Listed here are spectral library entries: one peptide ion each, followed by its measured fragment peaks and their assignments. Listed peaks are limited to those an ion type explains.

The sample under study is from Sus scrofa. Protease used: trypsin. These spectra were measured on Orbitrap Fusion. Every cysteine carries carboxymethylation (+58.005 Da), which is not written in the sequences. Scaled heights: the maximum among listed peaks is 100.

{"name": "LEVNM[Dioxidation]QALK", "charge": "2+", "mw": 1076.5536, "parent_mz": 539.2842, "data": [[129.102,4.0,"y1-H2O"],[130.086,4.6,"y1-NH3"],[147.113,10.8,"y1"],[215.139,71.2,"a2"],[243.134,63.3,"b2"],[260.198,5.1,"y2"],[331.235,5.1,"y3"],[342.204,3.1,"b3"],[343.160,3.2,"internal EVN"],[406.142,2.3,"internal NM[Dioxidation]Q"],[409.707,2.7,"y7-NH3++"],[418.220,4.9,"y7++"],[459.294,3.4,"y4"],[477.179,6.9,"internal NM[Dioxidation]QA"],[622.325,10.9,"y5"],[719.337,4.6,"y6-NH3"],[736.367,48.3,"y6"],[747.334,5.8,"b6"],[835.435,100.0,"y7"],[946.461,7.5,"y8-H2O"],[964.476,24.3,"y8"]]}
Probability correct: 90%